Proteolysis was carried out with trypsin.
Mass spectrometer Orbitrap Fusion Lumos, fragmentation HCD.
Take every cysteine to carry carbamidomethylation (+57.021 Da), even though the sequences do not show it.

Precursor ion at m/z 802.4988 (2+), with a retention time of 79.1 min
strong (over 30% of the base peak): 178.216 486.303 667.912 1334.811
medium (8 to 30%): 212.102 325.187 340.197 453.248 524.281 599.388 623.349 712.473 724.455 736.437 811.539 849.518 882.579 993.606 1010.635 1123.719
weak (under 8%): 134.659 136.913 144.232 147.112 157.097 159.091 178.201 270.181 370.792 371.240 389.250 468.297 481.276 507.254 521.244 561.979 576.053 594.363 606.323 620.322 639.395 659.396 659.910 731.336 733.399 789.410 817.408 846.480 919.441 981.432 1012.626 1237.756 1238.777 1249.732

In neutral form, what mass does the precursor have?
In daltons, 1602.983, from (m/z − 1.00728) × 2.

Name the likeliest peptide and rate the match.
GVLPNIQAVLLPK[GG]K [0.98]

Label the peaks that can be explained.
486.303 (y3), 667.912 (y11(2+)), 1334.811 (y11), 212.102 (int(PN)), 882.579 (y7), 1010.635 (y8), 599.388 (y4), 325.187 (int(LPN)), 811.539 (y6), 712.473 (y5), 1123.719 (y9), 623.349 (int(PNIQAV)), 340.197 (int(PK[GG])), 993.606 (y8-NH3), 453.248 (int(PNIQ)), 524.281 (int(PNIQA)), 724.455 (y12(2+)), 157.097 (b2), 389.250 (y2), 1237.756 (y10), 594.363 (b6), 270.181 (b3), 659.396 (y11-NH3(2+)), 481.276 (b5), 371.240 (y2-H2O), 147.112 (y1)